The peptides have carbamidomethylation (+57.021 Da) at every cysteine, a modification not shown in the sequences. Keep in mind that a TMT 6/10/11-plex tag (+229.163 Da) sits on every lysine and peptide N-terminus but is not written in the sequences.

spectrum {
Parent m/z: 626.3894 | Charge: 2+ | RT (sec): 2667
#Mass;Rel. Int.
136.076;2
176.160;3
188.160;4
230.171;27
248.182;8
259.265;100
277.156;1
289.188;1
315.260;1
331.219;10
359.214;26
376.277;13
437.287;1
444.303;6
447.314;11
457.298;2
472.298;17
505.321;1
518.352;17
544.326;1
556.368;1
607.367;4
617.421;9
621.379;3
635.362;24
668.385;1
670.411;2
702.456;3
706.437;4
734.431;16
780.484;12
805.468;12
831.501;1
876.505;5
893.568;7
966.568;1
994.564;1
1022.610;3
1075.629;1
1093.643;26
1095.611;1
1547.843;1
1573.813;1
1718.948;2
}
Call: EIYVAAK
Confidence: 99%
Lower-ranked matches: none found
Modifications: only the fixed ones; Backbone bonds with an ion: 6 of 6; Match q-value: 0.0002; Order taken from the database: none
Fragment annotation: 376.28: y1, 447.31: y2, 518.35: y3, 617.42: y4, 780.48: y5, 893.57: y6, 359.21: b1, 472.30: b2, 635.36: b3, 734.43: b4, 805.47: b5, 876.51: b6, 331.22: a1, 444.30: a2, 607.37: a3, 706.44: a4, 277.16: internal-IY, 136.08: imm. Y, 230.17: tag ion

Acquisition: This sample is of Bacillus subtilis PY79 origin. The study asks how metabolic differentiation during sporulation, which depends on the mdfA (yjbA) gene, affects the proteome of mature Bacillus subtilis spores. Wild-type and mdfA deletion spores were labelled with two TMT10plex tags (129C and 130N), combined, and split into eight high-pH reversed-phase fractions. Sample conditions: strain: PY79; material: mature spores; extract: high pH reversed-phase peptide fraction; fraction: 4. Protein digestion was performed with trypsin. Acquisition was done on Orbitrap Fusion.